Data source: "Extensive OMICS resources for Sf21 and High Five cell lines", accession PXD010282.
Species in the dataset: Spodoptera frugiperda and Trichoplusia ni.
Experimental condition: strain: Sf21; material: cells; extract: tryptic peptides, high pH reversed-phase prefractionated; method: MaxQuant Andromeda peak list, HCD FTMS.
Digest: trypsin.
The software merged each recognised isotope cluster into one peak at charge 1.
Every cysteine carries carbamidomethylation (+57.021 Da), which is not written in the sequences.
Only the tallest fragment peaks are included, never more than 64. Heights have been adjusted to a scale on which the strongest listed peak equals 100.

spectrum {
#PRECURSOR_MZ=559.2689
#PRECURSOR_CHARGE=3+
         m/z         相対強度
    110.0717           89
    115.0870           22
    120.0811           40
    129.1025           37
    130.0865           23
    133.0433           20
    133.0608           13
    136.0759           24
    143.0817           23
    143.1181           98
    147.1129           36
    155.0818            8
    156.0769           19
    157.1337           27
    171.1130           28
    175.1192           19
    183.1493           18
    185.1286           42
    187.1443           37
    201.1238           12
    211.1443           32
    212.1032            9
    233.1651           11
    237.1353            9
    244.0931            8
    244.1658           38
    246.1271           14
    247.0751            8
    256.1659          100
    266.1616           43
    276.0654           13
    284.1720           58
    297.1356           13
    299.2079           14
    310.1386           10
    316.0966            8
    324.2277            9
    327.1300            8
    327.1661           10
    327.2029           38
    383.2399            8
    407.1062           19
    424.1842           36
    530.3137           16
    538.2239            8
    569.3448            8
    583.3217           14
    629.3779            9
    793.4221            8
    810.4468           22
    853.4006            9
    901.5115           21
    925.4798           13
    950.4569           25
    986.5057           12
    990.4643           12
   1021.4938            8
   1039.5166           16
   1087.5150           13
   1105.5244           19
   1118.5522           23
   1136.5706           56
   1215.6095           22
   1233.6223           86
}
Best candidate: AVMDCLNNEVFVHK
Match probability: 0.99
PTMs: only the fixed ones; Calculated monoisotopic mass: 1674.7858 Da; Intensity explained: 34%; Cleavages seen: 7 of 13; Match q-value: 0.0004; Residues whose order the peaks leave open: A1-V2, M3-L6, N7-E9
Assignments:
110.0717	imm H
120.0811	imm F
129.1025	y(1)-H2O
130.0865	y(1)-NH3
133.0433	imm C(cam)
143.1181	a(2)
147.1129	y(1)
171.1130	b(2)
266.1616	y(2)-H2O
284.1720	y(2)
383.2399	y(3)
407.1062	internal MDC
530.3137	y(4)
629.3779	y(5)
986.5057	y(8)